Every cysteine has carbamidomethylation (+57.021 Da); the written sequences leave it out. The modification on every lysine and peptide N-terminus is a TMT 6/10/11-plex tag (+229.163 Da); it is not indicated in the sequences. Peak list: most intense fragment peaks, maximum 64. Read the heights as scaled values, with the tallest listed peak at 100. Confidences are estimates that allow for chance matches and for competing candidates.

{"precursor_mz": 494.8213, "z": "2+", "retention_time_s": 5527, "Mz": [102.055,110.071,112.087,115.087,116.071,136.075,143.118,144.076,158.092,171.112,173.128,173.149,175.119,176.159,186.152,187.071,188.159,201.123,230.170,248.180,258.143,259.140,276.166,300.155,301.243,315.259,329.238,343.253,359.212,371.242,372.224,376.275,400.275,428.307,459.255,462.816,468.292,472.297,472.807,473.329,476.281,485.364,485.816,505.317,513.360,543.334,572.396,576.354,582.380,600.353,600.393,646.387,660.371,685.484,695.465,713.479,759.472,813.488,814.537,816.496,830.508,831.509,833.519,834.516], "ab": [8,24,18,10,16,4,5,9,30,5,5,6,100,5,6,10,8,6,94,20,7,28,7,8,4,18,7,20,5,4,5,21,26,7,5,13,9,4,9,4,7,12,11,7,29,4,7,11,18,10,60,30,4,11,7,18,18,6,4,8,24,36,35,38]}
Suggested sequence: LGISLTR
Match probability: 95%
Modified residues: only the fixed ones
Formula: C41[13C]4H82N11[15N]O12
Precursor error: +0.1 ppm
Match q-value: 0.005
Measured neutral mass: 987.628 Da
Ion assignments: 175.12 (y1) | 230.17 (tag ion) | 600.39 (b4) | 158.09 (y1-NH3) | 646.39 (y6) | 513.36 (b3) | 259.14 (y2-NH3) | 400.28 (b2) | 343.25 (b1) | 582.38 (b4-H2O) | 315.26 (a1) | 713.48 (b5) | 112.09 (Imm-R-NH3) | 485.36 (a3) | 685.48 (a5) | 485.82 (prec-H2O 2+) | 476.28 (y4) | 572.40 (a4) | 276.17 (y2) | 258.14 (internal GIS) | 695.47 (b5-H2O) | 201.12 (internal IS) | 459.26 (y4-NH3) | 171.11 (internal GI) | 372.22 (y3-NH3) | 143.12 (internal GI-CO) | 173.13 (internal IS-CO) | 371.24 (y3-H2O)

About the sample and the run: Origin (species): Mus musculus. Conditions of this sample: material: primary lung fibroblasts; tmt channels: control, hypoosmotic, hyperosmotic, low temperature, high temperature (duplicates) mixed in one run. Proteins were subjected to digestion with trypsin. Mass spectrometer Q Exactive, fragmentation HCD.